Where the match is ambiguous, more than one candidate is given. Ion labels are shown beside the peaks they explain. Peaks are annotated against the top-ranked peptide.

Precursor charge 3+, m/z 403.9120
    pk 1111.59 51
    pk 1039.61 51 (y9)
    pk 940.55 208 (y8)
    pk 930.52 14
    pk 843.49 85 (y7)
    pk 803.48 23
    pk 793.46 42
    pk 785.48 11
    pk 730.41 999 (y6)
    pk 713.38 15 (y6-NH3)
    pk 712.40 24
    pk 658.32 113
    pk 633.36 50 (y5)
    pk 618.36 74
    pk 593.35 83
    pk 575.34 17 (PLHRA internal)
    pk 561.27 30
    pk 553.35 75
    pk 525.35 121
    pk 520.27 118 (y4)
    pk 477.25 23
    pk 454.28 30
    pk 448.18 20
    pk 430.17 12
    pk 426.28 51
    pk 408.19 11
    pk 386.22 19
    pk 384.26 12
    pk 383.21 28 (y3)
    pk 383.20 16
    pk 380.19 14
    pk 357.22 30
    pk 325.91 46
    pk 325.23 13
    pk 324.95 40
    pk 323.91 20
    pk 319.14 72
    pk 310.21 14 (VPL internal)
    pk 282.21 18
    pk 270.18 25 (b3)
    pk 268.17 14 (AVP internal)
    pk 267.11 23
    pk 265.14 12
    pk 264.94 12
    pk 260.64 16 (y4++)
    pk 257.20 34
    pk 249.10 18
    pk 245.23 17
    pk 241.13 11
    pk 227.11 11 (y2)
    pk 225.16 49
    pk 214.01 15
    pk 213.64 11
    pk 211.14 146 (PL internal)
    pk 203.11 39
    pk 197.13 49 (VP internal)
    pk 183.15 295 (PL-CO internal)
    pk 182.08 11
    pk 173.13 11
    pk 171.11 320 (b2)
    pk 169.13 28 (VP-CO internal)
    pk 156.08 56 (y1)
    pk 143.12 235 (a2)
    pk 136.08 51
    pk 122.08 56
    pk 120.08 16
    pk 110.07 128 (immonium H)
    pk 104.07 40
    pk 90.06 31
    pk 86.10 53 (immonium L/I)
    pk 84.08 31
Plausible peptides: {"VAVPLPLHRAH": 0.99}
Modified residues: none | Elemental formula: C56H92N18O12 | Theoretical neutral mass: 1208.7142 Da | Mass error: -0.0 ppm | Share of listed intensity explained: 65% | Taxon: Bos taurus | Precursor neutral mass: 1208.714 Da | Order taken from the database: V1-A2
Probable second peptide in the scan: VTRPVPLEHY, 3+, precursor 404.22. Ions: y1 182.08, y2 319.14, b3 357.22, y3 448.18, b4 454.28, b5 553.35, y4 561.27, y5 658.32, y9 1111.59

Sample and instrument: Organisms in this study: Homo sapiens and Human immunodeficiency virus 1. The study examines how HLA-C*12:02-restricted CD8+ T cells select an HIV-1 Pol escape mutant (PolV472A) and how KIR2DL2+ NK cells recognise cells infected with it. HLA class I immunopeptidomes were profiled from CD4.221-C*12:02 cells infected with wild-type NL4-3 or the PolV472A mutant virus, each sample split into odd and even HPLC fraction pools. The sample: strain: CD4.221-C*12:02; material: B lymphoblastoid cells; treatment: HIV-1 NL4-3 PolV472A infection; genotype: virus Pol V472A mutant; time: 3 days post infection; extract: HLA class I peptides (W6/32 immunoprecipitation); fraction: odd fraction pool. Was there a digestion step? No, the peptides were measured without protease treatment. Run on Q Exactive HF.